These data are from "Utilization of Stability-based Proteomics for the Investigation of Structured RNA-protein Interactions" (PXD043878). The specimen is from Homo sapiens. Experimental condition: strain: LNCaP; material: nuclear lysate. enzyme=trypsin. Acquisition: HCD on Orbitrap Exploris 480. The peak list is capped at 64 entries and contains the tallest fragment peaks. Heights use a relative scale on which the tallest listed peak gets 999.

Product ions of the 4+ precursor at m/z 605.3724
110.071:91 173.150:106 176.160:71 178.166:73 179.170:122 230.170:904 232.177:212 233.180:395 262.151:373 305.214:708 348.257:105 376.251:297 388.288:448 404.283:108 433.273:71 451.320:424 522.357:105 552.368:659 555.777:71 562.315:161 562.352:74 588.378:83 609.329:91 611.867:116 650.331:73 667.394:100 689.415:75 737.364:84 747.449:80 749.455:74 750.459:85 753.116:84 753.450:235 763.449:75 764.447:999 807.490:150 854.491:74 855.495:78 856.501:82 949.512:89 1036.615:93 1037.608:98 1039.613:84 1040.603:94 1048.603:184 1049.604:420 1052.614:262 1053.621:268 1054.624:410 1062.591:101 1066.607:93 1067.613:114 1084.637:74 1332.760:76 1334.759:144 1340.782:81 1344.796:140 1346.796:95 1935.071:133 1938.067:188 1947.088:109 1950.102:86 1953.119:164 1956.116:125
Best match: [TMTpro]-AGEK[TMTpro]VEK[TMTpro]PDTK[TMTpro]
Estimated confidence: 0.99
Modified residues: a TMTpro tag on the N-terminus, a TMTpro tag on K4, a TMTpro tag on K7 and a TMTpro tag on K11 | Elemental formula: C83[13C]28H188N18[15N]8O31 | Mass error: -1.3 ppm | Intensity explained: 30% | Backbone bonds with an ion: 8 of 10 | Neutral mass: 2417.460 Da
Peak identities: 451.320 is y1+ | 552.368 is y2+ | 667.394 is y3+ | 764.447 is y4+ | 376.251 is b1+ | 433.273 is b2+ | 562.315 is b3+ | 611.867 is b6++ | 348.257 is a1+ | 305.214 is tag ion